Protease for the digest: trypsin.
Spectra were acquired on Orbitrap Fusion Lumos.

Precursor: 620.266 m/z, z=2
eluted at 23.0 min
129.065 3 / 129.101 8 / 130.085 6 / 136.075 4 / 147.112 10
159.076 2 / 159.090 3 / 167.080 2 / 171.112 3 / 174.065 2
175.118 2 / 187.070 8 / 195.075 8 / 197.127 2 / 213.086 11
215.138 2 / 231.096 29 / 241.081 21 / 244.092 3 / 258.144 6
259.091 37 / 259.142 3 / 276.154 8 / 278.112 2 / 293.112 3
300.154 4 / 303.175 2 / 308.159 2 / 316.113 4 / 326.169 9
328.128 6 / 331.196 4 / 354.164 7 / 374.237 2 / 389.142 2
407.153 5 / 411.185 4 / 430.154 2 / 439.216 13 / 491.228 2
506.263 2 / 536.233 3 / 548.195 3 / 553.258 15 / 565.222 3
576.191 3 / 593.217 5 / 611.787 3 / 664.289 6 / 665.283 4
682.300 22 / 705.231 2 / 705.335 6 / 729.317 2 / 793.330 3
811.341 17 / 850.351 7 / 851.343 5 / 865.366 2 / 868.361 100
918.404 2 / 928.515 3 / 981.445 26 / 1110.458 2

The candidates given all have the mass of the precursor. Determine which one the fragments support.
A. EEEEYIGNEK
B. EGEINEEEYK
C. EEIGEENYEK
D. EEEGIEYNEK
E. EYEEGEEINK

C, that is, EEIGEENYEK. Matched ions (b and y): 7 for A, 5 for B, 10 for C, 8 for D and 3 for E.

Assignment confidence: very high
Assigned peaks:
147.112	y1 +K
276.154	y2 +E
439.216	y3 +Y
553.258	y4 +N
682.300	y5 +E
811.341	y6 +E
868.361	y7 +G
981.445	y8 +I
491.228	y8^2
259.091	b2 +EE
129.101	y1-18
130.085	y1-17
258.144	y2-18
536.233	y4-17
664.289	y5-18
793.330	y6-18
850.351	y7-18
851.343	y7-17
241.081	b2-18
354.164	b3-18
411.185	b4-18
231.096	a2
159.076	internal-GE-28
171.112	internal-IG
187.070	internal-GE
244.092	internal-EN
278.112	internal-NY
293.112	internal-YE
300.154	internal-EIG
316.113	internal-GEE
389.142	internal-ENY-18
407.153	internal-ENY
430.154	internal-GEEN
136.075	Imm-Y